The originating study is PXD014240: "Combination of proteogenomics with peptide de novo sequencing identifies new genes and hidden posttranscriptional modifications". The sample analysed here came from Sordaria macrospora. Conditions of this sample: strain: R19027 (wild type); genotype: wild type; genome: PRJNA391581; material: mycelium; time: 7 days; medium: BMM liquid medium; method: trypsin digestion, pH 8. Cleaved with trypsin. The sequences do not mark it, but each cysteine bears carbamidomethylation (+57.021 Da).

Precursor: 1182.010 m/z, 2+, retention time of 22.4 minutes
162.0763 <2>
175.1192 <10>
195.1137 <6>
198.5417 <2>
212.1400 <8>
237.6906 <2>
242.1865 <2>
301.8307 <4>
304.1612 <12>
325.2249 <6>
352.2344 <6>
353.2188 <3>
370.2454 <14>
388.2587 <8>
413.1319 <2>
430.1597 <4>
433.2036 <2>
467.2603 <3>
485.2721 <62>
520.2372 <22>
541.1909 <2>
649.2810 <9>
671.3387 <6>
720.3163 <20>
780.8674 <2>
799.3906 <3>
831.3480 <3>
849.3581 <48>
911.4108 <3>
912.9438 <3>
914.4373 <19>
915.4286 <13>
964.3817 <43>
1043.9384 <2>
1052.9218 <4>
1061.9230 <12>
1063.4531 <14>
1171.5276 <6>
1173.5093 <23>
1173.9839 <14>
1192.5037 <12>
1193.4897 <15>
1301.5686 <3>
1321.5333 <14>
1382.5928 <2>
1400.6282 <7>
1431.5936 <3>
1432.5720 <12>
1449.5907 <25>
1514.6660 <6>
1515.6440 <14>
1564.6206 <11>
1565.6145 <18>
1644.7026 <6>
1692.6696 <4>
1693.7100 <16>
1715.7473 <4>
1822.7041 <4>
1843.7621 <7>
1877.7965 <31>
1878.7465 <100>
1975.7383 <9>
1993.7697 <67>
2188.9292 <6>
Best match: KIQN[Deamidated]GEQDQEEVDEAESEER
Confidence: 0.98
Other candidates: none close
PTMs: deamidation on N4 | Formula: C93H147N27O45 | Matched intensity: 77% | Cleavages seen: 17 of 19 | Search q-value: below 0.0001 | Source protein: 5-oxoprolinase (SMACR_03136, A0A8S8ZXX1) | Residues: 1283-1302 | Stretches of unproven order: K1-I2, G5-E6
Annotation: 175.1192 = y1 | 304.1612 = y2 | 433.2036 = y3 | 520.2372 = y4 | 649.2810 = y5 | 720.3163 = y6 | 849.3581 = y7 | 964.3817 = y8 | 1063.4531 = y9 | 1192.5037 = y10 | 1321.5333 = y11 | 1449.5907 = y12 | 1564.6206 = y13 | 1692.6696 = y14 | 1878.7465 = y16 | 1993.7697 = y17 | 242.1865 = b2 | 370.2454 = b3 | 485.2721 = b4 | 671.3387 = b6 | 799.3906 = b7 | 914.4373 = b8 | 1171.5276 = b10 | 1514.6660 = b13 | 1843.7621 = b16 | 2188.9292 = b19 | 831.3480 = y7-H2O | 1431.5936 = y12-H2O | 1432.5720 = y12-NH3 | 1975.7383 = y17-H2O | 1052.9218 = y18-NH3(2+) | 352.2344 = b3-H2O | 353.2188 = b3-NH3 | 467.2603 = b4-H2O | 1382.5928 = b12-NH3 | 1173.5093 = precursor-NH3(2+) | 430.1597 = internal QN[Deamidated]GE | 1565.6145 = y13 M+1